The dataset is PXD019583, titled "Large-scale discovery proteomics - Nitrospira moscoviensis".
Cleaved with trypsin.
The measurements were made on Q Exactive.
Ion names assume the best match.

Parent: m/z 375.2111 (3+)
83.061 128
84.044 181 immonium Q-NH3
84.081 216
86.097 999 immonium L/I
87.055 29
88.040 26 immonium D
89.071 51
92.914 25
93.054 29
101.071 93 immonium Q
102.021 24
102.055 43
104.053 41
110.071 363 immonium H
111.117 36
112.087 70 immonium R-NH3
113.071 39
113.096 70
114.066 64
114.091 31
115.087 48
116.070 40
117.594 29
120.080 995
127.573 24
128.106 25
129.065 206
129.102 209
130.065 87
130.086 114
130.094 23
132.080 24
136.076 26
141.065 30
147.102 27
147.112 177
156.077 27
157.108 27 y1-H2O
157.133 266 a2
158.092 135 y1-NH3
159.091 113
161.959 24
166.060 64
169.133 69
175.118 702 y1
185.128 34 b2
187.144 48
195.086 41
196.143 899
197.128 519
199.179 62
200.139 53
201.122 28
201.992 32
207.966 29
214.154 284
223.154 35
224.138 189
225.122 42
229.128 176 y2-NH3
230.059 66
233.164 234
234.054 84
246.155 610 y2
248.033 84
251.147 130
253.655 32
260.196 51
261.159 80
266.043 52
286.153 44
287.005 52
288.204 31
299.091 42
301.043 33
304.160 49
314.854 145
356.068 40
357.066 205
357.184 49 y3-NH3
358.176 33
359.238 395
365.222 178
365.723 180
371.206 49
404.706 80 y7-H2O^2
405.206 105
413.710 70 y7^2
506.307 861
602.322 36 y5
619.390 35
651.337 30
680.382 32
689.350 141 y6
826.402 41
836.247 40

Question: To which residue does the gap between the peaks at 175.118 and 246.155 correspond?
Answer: The distance between the peaks is 71.037, which fits the residue mass of alanine (A), 71.037.

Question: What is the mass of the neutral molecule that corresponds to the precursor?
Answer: 1122.611 Da, from (m/z − 1.00728) × 3.

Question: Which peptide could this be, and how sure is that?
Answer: ALLHSIDQAR
Confidence: near certain

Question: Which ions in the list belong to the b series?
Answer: b2.

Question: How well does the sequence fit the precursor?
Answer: The error is -2.7 ppm relative to the theoretical m/z of 375.2121.

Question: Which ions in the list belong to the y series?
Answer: y1, y2, y5, y6 and y7.